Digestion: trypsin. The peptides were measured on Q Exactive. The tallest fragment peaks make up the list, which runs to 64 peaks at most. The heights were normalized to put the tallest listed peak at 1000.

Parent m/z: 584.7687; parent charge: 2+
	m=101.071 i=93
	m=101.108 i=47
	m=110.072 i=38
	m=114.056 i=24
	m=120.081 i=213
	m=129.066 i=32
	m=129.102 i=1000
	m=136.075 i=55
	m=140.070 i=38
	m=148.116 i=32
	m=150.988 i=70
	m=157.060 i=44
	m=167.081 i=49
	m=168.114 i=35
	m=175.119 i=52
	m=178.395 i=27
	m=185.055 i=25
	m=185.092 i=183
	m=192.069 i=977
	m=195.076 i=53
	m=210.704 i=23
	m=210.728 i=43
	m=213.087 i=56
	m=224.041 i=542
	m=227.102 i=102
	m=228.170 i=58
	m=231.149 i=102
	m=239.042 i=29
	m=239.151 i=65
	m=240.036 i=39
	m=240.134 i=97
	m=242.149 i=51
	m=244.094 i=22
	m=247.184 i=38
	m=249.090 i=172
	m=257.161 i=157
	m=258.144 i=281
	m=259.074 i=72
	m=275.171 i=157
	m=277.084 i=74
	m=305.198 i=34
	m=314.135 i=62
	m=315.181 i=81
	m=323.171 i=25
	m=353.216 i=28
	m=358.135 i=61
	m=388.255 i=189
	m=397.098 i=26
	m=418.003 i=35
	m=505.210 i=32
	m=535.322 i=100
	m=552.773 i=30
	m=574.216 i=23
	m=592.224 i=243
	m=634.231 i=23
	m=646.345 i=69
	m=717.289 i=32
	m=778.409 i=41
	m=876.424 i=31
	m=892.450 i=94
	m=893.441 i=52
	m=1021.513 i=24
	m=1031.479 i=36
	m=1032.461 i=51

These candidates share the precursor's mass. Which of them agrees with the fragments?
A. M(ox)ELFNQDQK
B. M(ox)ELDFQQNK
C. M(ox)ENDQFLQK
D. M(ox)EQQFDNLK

C
b and y ions matched in the spectrum: 4 for A, 3 for B, 6 for C and 3 for D.

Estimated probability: 0.99
Annotation: y2+ = 275.171, y3+ = 388.255, y4+ = 535.322, y6+ = 778.409, y7+ = 892.450, b2+ = 277.084, y1-H2O+ = 129.102, y2-H2O+ = 257.161, y2-NH3+ = 258.144, b2-CH4SO+ = 213.087, b2-H2O+ = 259.074, a2+ = 249.090, precursor-CH4SO++ = 552.773, internal-NDQ = 358.135, imm Q = 101.071, imm K = 101.108, imm F = 120.081